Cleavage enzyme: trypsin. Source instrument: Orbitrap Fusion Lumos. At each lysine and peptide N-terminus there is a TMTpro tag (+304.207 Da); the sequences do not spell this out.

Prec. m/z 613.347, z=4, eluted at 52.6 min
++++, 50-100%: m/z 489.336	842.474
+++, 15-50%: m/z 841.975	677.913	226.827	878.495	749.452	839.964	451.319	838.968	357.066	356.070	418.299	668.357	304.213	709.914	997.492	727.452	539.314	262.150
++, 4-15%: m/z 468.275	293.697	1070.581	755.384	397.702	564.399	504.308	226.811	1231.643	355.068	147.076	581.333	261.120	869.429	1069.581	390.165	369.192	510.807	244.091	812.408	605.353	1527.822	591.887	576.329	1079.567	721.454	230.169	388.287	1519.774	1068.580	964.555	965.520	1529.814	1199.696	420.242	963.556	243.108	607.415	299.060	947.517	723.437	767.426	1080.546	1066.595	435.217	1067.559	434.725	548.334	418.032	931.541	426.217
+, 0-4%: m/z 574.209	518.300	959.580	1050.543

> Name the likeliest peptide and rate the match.
YAESGGQVGDKGELK [near certain]

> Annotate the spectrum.
243.108 = int(GGQ); 451.319 = y1; 468.275 = b1; 539.314 = b2; 564.399 = y2; 591.887 = y5²⁺; 605.353 = int(GDK); 668.357 = b3; 677.913 = y7²⁺; 727.452 = y8²⁺; 755.384 = b4; 812.408 = b5; 869.429 = b6; 947.517 = y13-H2O²⁺; 997.492 = b7

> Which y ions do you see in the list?
y1, y2, y5, y7 and y8.